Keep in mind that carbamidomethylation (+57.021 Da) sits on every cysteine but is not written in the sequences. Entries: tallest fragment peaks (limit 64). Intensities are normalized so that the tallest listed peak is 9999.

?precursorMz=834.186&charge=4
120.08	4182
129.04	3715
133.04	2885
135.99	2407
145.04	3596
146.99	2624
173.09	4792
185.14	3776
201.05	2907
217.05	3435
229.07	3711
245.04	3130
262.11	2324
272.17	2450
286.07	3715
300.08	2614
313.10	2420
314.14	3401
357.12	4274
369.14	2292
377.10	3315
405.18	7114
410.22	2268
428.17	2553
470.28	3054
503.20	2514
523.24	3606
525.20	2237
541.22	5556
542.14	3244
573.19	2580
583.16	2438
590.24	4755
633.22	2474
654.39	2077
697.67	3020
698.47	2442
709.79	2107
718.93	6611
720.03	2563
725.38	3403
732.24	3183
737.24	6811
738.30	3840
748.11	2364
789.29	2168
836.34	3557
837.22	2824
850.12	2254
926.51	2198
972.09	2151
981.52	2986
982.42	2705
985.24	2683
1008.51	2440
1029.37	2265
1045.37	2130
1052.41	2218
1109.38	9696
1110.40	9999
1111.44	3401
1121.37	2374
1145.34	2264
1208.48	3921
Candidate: TAIALAIAQELGNKVPFCPMVGSEVFSNEIK - confident
Modified residues: only the fixed ones | Elemental formula: C149H241N37O45S2 | Theoretical neutral mass: 3332.7149 Da | Explained intensity: 43% | Protein: RuvB-like helicase 1 (pont, Q9VH07) | Position in protein: 77-107 | Taxon: Drosophila melanogaster | Order not fixed by the main ion series: T1-A2, Q9-C18, P19-M20, S23-E24, N28-I30
Annotated peaks:
- 120.08: imm(F)
- 129.04: y1-H2O
- 145.04: a2
- 146.99: y1
- 173.09: b2
- 286.07: b3
- 357.12: b4
- 369.14: y6++
- 470.28: b5
- 503.20: y4
- 523.24: b6-H2O
- 541.22: b6
- 573.19: y5-NH3
- 590.24: y5
- 654.39: b7
- 718.93: y13++
- 725.38: b8
- 737.24: y6
- 738.30: y6 iso1
- 836.34: y7
- 1052.41: y9
- 1109.38: y10
- 1208.48: y11

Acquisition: Species in the dataset: Drosophila melanogaster and Homo sapiens. Sample conditions: strain: S2. Digestion: trypsin. Mass spectrometer: Orbitrap Fusion. Fragment tolerance: 0.5 m/z.